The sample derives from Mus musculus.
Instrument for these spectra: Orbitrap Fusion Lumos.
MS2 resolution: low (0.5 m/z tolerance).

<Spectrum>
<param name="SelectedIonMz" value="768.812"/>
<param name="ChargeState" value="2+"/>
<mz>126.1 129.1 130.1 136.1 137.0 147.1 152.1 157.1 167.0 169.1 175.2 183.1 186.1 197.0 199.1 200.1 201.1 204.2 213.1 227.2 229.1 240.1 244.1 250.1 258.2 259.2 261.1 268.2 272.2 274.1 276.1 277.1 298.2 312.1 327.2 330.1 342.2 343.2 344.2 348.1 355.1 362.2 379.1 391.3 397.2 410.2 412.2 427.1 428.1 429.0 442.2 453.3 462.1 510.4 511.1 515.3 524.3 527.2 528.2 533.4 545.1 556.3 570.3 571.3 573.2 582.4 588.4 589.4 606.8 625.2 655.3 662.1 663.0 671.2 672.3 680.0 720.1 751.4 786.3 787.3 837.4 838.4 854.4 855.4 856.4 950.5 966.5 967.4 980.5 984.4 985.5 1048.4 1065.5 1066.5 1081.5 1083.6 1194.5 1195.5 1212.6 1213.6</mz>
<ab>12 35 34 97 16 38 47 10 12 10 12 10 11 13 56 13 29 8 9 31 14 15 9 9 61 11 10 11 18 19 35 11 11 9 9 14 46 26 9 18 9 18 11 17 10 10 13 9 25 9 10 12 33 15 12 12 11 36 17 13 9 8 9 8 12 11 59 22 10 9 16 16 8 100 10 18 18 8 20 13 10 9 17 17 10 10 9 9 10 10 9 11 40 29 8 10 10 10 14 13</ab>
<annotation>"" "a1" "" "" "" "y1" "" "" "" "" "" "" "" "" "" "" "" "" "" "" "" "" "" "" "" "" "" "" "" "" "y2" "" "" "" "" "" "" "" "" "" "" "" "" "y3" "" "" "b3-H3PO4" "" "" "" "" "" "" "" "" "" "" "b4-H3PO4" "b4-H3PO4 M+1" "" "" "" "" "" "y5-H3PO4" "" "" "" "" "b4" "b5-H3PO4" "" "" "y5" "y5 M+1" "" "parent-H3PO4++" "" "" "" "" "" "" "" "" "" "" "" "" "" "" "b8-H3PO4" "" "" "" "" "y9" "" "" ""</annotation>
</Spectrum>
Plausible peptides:
1. RWS(ph)DQLS(ph)LDEK (confidence 99%)
Formula: C59H95N17O27P2; Monoisotopic mass: 1535.6059 Da; Explained intensity: 21%; Cleavages seen: 6 of 10; Protein: WD repeat and FYVE domain-containing protein 3 (Wdfy3, Q6VNB8); Residues: 3315-3325; Neutral mass: 1535.609 Da; Order taken from the database: R1-W2, S3-D4, Q5-L6, S7-L8